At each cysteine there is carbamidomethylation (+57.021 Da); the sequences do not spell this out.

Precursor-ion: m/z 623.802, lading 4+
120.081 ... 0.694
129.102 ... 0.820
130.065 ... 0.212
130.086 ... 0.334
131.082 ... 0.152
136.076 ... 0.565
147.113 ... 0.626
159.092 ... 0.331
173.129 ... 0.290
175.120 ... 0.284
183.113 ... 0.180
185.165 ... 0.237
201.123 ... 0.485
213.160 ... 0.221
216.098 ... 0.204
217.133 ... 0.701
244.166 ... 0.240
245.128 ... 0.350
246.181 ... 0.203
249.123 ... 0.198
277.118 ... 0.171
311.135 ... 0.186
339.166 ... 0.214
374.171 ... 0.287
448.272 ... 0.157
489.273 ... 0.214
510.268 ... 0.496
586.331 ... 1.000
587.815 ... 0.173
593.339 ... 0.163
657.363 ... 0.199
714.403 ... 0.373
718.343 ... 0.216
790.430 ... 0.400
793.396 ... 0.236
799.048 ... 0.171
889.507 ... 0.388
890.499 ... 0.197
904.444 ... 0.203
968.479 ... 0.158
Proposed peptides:
* PFEVKDTEEEDFHVDQVTTVK	90%
Modified residues: none; Formula: C110H166N26O40; Calculated mass: 2491.1755 Da; Intensity explained: 37%; Bonds covered: 7 of 20; From protein: Alpha-1-antitrypsin (SERPINA1, P01009); Protein positions: 221-241; Species: Homo sapiens; Measured neutral mass: 2491.179 Da
Peak annotations: 120.08 [imm F], 129.10 [y1-H2O], 130.09 [y1-NH3], 147.11 [y1], 217.13 [a2], 245.13 [b2], 246.18 [y2], 374.17 [b3], 448.27 [y4], 790.43 [y7], 799.05 [y20^3]

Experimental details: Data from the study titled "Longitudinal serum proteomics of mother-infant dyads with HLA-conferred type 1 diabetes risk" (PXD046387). Derived from Homo sapiens. Serum diluted in 8 M urea, reduced (DTT), alkylated (IAA), trypsin digested, SepPak desalted; 500 ng on EASY-nLC 1200 with 40 cm C18 column, Q Exactive HF, data-dependent top-15 HCD. Experimental condition: material: serum; clinical group: HLA-conferred type 1 diabetes risk; time: time of delivery. Digestion of the proteins employed trypsin. Acquisition details: instrument Q Exactive HF, fragmentation HCD.